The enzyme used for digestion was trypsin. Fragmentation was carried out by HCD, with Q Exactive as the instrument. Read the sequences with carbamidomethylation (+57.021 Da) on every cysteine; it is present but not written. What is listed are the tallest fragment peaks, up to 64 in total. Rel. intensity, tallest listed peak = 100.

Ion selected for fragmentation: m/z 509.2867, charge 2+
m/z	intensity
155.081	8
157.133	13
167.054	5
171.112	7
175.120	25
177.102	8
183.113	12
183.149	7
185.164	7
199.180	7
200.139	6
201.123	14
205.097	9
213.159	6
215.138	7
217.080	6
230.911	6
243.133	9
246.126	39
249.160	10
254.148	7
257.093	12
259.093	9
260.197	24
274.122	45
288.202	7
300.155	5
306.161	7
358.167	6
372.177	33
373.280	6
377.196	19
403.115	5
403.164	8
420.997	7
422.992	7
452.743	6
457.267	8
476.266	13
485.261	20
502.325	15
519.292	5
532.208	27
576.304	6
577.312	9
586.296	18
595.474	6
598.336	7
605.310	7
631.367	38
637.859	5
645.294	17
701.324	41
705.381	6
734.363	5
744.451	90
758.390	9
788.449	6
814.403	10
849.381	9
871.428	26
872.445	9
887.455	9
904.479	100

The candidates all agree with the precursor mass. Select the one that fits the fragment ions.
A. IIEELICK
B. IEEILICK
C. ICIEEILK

C fits best. Matched b and y fragment ions: 4 for A, 6 for B and 9 for C.

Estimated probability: 0.99
Annotation: 215.138 (internal IE-CO), 243.133 (internal IE), 246.126 (a2), 259.093 (internal EE), 260.197 (y2), 274.122 (b2), 372.177 (internal IEE), 373.280 (y3), 403.164 (internal CIE), 452.743 (y7 2+), 485.261 (internal IEEI), 502.325 (y4), 532.208 (internal CIEE), 631.367 (y5), 645.294 (b5), 744.451 (y6), 887.455 (y7-NH3), 904.479 (y7)